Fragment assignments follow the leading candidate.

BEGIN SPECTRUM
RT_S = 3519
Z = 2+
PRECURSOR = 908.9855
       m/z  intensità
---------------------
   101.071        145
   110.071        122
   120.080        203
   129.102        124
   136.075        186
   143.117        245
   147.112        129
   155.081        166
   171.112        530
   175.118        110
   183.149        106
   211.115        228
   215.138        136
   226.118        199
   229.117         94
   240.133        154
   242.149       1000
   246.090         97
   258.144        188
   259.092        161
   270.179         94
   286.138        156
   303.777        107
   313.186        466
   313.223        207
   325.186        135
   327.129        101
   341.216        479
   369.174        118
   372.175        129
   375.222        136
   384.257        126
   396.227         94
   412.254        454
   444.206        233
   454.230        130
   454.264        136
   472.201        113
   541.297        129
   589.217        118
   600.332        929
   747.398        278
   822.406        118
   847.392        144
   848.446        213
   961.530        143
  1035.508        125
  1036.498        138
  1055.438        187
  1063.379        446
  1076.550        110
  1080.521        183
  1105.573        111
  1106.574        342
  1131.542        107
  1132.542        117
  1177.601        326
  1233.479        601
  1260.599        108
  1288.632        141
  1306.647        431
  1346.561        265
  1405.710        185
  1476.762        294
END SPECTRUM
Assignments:
  147.112 y1+ +K
  375.222 y3+ +VE
  600.332 y5+ +PQ
  747.398 y6+ +F
  848.446 y7+ +T
  961.530 y8+ +I
  1076.550 y9+ +D
  1177.601 y10+ +T
  1306.647 y11+ +E
  1405.710 y12+ +V
  1476.762 y13+ +A
  171.112 b2+ +VA
  242.149 b3+ +A
  341.216 b4+ +V
  412.254 b5+ +A
  129.102 y1-H2O+
  258.144 y2-H2O+
  1288.632 y11-H2O+
  143.117 a2+
  313.223 a4+
  384.257 a5+
  215.138 int(IT)
  226.118 int(PQ)
  229.117 int(VE)
  270.179 int(VAV)
  313.186 int(AAVA)
  325.186 int(PQV)
  454.230 int(PQVE)
  101.071 immonium Q
  120.080 immonium F
Proposed peptides:
#1 VAAVAVETDITFPQVEK [high]
Mods: none | Chemical formula: C82H133N19O27 | Precursor mass error: -3.0 ppm | Bond coverage: 13 of 16 | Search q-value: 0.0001 | Termini: one end was not made by the enzyme | Order not fixed by the main ion series: V1-A2, P13-Q14, V15-E16

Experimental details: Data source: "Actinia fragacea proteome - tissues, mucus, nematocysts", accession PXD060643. Organism of origin: Actinia fragacea. The sample: extract: SDT buffer protein extract, trypsin digest. Proteins were cut into peptides with trypsin. These are HCD spectra acquired on Q Exactive HF.